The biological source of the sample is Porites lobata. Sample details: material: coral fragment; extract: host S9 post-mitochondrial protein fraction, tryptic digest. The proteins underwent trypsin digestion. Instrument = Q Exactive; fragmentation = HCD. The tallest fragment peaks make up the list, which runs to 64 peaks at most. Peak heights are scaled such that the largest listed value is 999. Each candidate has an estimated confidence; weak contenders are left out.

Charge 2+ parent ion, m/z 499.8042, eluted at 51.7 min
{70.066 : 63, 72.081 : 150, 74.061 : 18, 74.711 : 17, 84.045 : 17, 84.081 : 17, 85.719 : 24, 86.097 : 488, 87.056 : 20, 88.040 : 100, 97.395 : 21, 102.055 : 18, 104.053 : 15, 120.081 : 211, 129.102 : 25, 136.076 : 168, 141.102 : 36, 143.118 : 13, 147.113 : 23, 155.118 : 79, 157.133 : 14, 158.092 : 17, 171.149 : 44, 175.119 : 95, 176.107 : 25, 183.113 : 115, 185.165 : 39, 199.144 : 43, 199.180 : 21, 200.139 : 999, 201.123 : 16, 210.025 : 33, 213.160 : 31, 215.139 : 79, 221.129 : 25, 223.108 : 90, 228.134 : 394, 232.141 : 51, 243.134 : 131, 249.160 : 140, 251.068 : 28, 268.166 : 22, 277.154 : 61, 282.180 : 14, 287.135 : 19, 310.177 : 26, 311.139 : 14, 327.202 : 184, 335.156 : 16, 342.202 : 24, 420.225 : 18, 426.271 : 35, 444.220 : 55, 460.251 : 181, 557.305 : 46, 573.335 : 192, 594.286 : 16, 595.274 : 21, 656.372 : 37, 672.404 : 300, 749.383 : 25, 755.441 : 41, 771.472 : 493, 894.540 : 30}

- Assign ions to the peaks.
  175.119  y_1 +R
460.251  y_4 +GVE
573.335  y_5 +L
672.404  y_6 +V
771.472  y_7 +V
228.134  b_2 +NI
327.202  b_3 +V
426.271  b_4 +V
158.092  y_1-NH3
287.135  y_2-NH3
310.177  b_3-NH3
87.056  a_1
200.139  a_2
171.149  int. VV-CO
185.165  int. IV-CO
199.144  int. VV
213.160  int. IV
72.081  immonium V
84.045  immonium E-H2O
86.097  immonium L/I
102.055  immonium E

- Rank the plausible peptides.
  NIVVLGVER (confident, 99%)

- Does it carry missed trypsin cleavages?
  No site was missed.

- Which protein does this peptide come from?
  Proteasome subunit alpha type (PLOB_00040944, A0ABN8PAV7), residues 42 to 50.

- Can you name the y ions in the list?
  y1, y4, y5, y6 and y7.

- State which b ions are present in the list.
  b2, b3 and b4.